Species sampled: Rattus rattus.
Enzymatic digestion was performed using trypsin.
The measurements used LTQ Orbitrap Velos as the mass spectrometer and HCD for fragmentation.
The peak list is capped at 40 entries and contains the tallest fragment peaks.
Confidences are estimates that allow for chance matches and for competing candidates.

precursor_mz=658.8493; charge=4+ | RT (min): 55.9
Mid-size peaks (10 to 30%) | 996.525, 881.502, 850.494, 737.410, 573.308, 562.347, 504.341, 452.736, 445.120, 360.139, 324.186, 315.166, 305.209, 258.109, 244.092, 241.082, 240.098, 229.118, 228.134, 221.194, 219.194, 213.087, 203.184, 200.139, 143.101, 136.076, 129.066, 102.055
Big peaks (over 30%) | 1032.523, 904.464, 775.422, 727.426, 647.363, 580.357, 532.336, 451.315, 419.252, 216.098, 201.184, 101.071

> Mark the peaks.
451.315 → y1 +K[iTRAQ8plex]
580.357 → y2 +E
727.426 → y3 +F
419.252 → b1 +[iTRAQ8plex]-N
532.336 → b2 +L
647.363 → b3 +D
775.422 → b4 +Q
904.464 → b5 +E
1032.523 → b6 +Q
562.347 → y2-H2O
881.502 → y5-CH4SO
996.525 → y6-CH4SO
504.341 → a2
200.139 → int QV-CO
216.098 → int SQ
228.134 → int QV
229.118 → int LD
240.098 → int QE-H2O
244.092 → int DQ
258.109 → int QE
315.166 → int SQV
101.071 → imm Q
102.055 → imm E
305.209 → intact tag

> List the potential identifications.
[iTRAQ8plex]-NLDQEQLSQVLDAM[Oxidation]FEK[iTRAQ8plex]
Estimated probability: 0.99